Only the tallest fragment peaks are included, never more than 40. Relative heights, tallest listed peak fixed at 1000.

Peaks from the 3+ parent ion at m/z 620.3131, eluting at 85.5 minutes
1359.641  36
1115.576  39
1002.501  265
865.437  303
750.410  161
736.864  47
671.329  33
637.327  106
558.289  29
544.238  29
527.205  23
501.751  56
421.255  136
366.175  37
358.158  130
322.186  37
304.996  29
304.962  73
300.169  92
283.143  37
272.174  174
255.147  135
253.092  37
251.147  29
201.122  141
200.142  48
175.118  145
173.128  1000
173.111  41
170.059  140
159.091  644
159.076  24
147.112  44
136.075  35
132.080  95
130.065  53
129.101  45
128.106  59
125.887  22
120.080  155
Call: SIWLEDIHDLTDVFR
Confidence in the match: almost certain, 99%
Elemental formula: C85H127N21O26; Precursor error: -4.6 ppm; Intensity explained: 81%; Backbone bonds with an ion: 11 of 14; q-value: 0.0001; Source protein: Nuclear exosome regulator NRDE2 (Nrde2, Q80XC6); Location: 158-172; Species: Mus musculus; Measured neutral mass: 1857.917 Da
Assigned peaks:
a2: 173.128
W immonium: 159.091
y7: 865.437
y8: 1002.501
int. IW-CO: 272.174
y6: 750.410
F immonium: 120.080
y1: 175.118
b2: 201.122
y3: 421.255
int. LED: 358.158
y5: 637.327
int. IW: 300.169
y8++: 501.751
y12++: 736.864
y9: 1115.576
int. HD: 253.092
y2: 322.186
int. DIH: 366.175
y11: 1359.641
y11-H2O++: 671.329
int. IH: 251.147
y9++: 558.289
int. WLED: 544.238

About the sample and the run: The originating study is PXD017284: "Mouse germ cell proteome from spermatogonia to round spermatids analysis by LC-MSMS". Species sampled: Mus musculus. Experimental condition: material: male germ cells; fraction: fraction 3. Protease: trypsin. Mass spectrometer: Q Exactive HF. Fragmentation method: HCD.